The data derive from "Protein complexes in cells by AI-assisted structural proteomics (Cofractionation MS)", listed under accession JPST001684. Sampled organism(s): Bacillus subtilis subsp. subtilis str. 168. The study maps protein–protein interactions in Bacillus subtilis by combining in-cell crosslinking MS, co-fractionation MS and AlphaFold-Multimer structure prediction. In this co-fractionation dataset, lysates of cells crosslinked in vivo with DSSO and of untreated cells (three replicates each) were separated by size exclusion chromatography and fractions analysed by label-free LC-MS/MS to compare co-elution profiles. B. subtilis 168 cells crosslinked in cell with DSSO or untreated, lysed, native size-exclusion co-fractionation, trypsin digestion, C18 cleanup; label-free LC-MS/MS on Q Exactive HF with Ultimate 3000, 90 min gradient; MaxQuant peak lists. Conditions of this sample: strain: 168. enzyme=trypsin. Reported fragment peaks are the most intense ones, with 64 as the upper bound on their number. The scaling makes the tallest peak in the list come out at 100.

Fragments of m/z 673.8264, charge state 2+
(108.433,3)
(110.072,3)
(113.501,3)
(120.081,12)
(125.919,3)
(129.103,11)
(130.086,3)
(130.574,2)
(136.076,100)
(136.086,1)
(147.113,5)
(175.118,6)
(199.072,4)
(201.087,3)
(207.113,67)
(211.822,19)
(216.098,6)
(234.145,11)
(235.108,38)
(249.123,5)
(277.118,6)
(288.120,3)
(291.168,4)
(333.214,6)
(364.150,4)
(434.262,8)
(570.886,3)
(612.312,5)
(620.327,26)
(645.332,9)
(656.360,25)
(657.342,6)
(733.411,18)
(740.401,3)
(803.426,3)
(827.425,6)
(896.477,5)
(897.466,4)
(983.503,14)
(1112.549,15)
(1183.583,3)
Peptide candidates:
- YAESYLGETVSK (near certain)
PTMs: none
Mass error: -1.4 ppm
Intensity explained: 71%
Bond coverage: 10 of 11
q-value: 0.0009
Protein match: Chaperone protein DnaK (dnaK, P17820)
Organism: Bacillus subtilis
Measured neutral mass: 1345.638 Da
Specificity: one end was not made by the enzyme
Residues whose order the peaks leave open: G7-E8
What each peak is:
imm. Y	136.08
a2	207.11
b2	235.11
y6	620.33
y7	733.41
y10	1112.55
y9	983.50
y1-H2O	129.10
y2	234.15
y4	434.26
y3	333.21
y8	896.48
y1	147.11
b3	364.15
int. AES	288.12
int. AE	201.09
y11	1183.58
y1-NH3	130.09